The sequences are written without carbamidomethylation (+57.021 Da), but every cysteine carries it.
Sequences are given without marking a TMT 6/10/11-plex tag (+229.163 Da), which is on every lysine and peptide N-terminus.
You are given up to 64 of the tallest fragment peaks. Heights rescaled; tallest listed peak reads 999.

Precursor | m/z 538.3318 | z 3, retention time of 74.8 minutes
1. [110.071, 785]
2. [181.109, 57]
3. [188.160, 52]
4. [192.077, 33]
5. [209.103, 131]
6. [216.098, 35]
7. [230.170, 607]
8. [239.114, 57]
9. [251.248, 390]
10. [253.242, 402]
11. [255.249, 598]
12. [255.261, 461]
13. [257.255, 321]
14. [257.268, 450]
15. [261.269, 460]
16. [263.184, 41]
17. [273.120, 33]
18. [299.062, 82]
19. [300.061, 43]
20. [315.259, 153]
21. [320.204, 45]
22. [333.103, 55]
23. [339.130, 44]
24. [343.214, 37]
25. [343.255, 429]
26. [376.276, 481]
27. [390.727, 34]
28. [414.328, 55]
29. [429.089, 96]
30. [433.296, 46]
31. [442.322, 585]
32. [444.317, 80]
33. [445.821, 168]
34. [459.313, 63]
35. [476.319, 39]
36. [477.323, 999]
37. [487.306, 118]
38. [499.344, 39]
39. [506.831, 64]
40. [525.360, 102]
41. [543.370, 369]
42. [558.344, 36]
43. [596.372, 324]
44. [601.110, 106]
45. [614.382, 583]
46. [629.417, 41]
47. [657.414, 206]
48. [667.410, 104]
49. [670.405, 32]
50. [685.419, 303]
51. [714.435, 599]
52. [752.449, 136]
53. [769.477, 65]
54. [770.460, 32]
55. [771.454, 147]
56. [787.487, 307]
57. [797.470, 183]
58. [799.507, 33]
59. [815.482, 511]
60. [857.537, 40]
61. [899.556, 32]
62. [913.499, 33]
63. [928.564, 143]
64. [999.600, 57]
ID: LVTNGTLAHTK 99%
Molecular formula: C66[13C]8H127N17[15N]2O20 | Calculated mass: 1611.9714 Da | Bond coverage: 10 of 10 | Protein match: H15 domain-containing protein (A0A3Q2DNP9)
Matched peaks:
1. [110.071, 785] [immonium H]
2. [181.109, 57] [internal AH-CO]
3. [188.160, 52] [n/a]
4. [192.077, 33] [n/a]
5. [209.103, 131] [internal AH]
6. [216.098, 35] [internal TN]
7. [230.170, 607] [whole tag]
8. [239.114, 57] [internal HT]
9. [251.248, 390] [n/a]
10. [253.242, 402] [n/a]
11. [255.249, 598] [n/a]
12. [255.261, 461] [n/a]
13. [257.255, 321] [n/a]
14. [257.268, 450] [n/a]
15. [261.269, 460] [n/a]
16. [263.184, 41] [n/a]
17. [273.120, 33] [internal TNG]
18. [299.062, 82] [n/a]
19. [300.061, 43] [n/a]
20. [315.259, 153] [a1]
21. [320.204, 45] [n/a]
22. [333.103, 55] [n/a]
23. [339.130, 44] [n/a]
24. [343.214, 37] [y4++]
25. [343.255, 429] [b1]
26. [376.276, 481] [y1]
27. [390.727, 34] [n/a]
28. [414.328, 55] [a2]
29. [429.089, 96] [n/a]
30. [433.296, 46] [n/a]
31. [442.322, 585] [b2]
32. [444.317, 80] [n/a]
33. [445.821, 168] [n/a]
34. [459.313, 63] [y2-H2O]
35. [476.319, 39] [n/a]
36. [477.323, 999] [y2]
37. [487.306, 118] [n/a]
38. [499.344, 39] [n/a]
39. [506.831, 64] [n/a]
40. [525.360, 102] [b3-H2O]
41. [543.370, 369] [b3]
42. [558.344, 36] [n/a]
43. [596.372, 324] [y3-H2O]
44. [601.110, 106] [n/a]
45. [614.382, 583] [y3]
46. [629.417, 41] [a4]
47. [657.414, 206] [b4]
48. [667.410, 104] [y4-H2O]
49. [670.405, 32] [n/a]
50. [685.419, 303] [y4]
51. [714.435, 599] [b5]
52. [752.449, 136] [n/a]
53. [769.477, 65] [n/a]
54. [770.460, 32] [n/a]
55. [771.454, 147] [n/a]
56. [787.487, 307] [a6]
57. [797.470, 183] [b6-H2O]
58. [799.507, 33] [n/a]
59. [815.482, 511] [b6]
60. [857.537, 40] [n/a]
61. [899.556, 32] [y6]
62. [913.499, 33] [n/a]
63. [928.564, 143] [b7]
64. [999.600, 57] [b8]

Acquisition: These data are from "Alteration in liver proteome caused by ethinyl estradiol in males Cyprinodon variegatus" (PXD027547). Sample organism: Cyprinodon variegatus. Conditions of this sample: run type: fraction series; material: liver; sex: male; TMT mix: 5 ethinyl estradiol 100 ng/L pools and 5 solvent control (DMSO) pools; time: 7 days exposure. The proteins were cleaved with trypsin. What were the spectra measured on? LTQ Orbitrap Elite.